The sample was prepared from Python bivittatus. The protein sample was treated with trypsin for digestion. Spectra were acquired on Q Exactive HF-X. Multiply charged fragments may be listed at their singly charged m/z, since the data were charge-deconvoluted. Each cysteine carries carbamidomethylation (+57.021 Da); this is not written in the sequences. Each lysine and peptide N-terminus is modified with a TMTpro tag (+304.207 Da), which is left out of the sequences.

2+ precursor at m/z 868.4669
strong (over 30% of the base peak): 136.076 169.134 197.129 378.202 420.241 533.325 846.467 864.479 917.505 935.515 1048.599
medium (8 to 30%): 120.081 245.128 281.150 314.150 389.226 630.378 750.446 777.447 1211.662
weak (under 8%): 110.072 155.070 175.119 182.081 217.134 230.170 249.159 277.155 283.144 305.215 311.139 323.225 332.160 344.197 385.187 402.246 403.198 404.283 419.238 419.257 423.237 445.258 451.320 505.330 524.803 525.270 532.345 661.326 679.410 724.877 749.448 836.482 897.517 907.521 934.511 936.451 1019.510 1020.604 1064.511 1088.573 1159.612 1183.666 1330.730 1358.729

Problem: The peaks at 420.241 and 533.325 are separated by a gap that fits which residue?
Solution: Observed 113.084, residue mass 113.084, matched to leucine or isoleucine (L/I).

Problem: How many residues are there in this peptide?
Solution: Residues: 12.

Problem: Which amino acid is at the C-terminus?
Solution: Tyrosine (Y).

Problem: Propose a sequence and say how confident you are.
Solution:
1. DIPFSAIYFPVY, probability 99%

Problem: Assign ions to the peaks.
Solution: {"120.081": "imm. F", "136.076": "imm. Y", "169.134": "int. PV-CO", "182.081": "y1", "197.129": "int. PV", "217.134": "int. PF-CO", "245.128": "int. PF", "249.159": "int. IY-CO", "277.155": "int. IY", "281.150": "y2", "283.144": "int. YF-CO", "305.215": "cleaved tag", "311.139": "int. YF", "314.150": "int. PFS-H2O", "332.160": "int. PFS", "344.197": "int. FPV", "378.202": "y3", "403.198": "int. PFSA", "420.241": "b1", "505.330": "a2", "525.270": "y4", "533.325": "b2", "630.378": "b3", "749.448": "a4", "777.447": "b4", "836.482": "a5", "846.467": "b5-H2O", "864.479": "b5", "907.521": "a6", "917.505": "b6-H2O", "935.515": "b6", "1020.604": "a7", "1048.599": "b7", "1183.666": "a8", "1211.662": "b8", "1330.730": "a9", "1358.729": "b9"}

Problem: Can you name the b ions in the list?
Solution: b1, b2, b3, b4, b5, b6, b7, b8 and b9.

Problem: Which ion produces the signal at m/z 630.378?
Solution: m/z 630.378 is labelled b3, which refers to the first 3 residues (DIP), charge 1+.

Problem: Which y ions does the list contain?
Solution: y1, y2, y3 and y4.